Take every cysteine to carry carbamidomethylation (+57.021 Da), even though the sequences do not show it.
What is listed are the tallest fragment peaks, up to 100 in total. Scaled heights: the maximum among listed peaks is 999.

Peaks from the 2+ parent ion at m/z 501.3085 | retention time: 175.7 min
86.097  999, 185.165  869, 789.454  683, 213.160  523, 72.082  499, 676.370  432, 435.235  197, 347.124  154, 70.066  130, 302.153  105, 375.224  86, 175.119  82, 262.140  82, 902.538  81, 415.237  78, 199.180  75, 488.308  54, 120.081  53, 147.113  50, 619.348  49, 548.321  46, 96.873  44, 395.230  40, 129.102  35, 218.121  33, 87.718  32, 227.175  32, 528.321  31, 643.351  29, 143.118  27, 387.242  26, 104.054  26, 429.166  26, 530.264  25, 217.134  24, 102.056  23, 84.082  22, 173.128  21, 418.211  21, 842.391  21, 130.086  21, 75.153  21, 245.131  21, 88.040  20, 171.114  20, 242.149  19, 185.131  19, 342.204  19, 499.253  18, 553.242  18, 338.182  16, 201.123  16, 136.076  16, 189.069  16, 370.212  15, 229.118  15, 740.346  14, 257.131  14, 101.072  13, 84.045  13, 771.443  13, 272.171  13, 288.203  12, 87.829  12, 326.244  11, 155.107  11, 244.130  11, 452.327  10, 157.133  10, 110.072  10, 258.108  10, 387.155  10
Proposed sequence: VLIGMLLDK
Est. probability: 0.99
Chemical formula: C46H84N10O12S
Precursor error: +3.3 ppm
Share of listed intensity explained: 79%
Bonds covered: 8 of 8
Precursor neutral mass: 1000.602 Da
Residues the ladder does not order: none
Peak labels: imm. L/I 86.10, a2+ 185.17, y7+ 789.45, b2+ 213.16, imm. V 72.08, y6+ 676.37, int IGM 302.15, y3+ 375.22, y2+ 262.14, y8+ 902.54, int LIGM 415.24, int LI-CO 199.18, y4+ 488.31, y1+ 147.11, y5+ 619.35, y7++ 395.23, y1-H2O+ 129.10, int LI 227.18, int IG-CO 143.12, imm. M 104.05, imm. K-NH3 84.08, y1-NH3+ 130.09, int ML 245.13, imm. D 88.04, int IG 171.11, int LLD 342.20, int LD-CO 201.12, int GM 189.07, int LD 229.12, y7-H2O+ 771.44, b3+ 326.24, y2-H2O+ 244.13

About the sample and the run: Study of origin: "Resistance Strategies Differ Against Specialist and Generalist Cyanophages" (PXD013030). Conditions of this sample: organism: Synechococcus; treatment: cyanophage infection. Digest: trypsin. The fragmentation method was HCD, and the measurements were made on Q Exactive.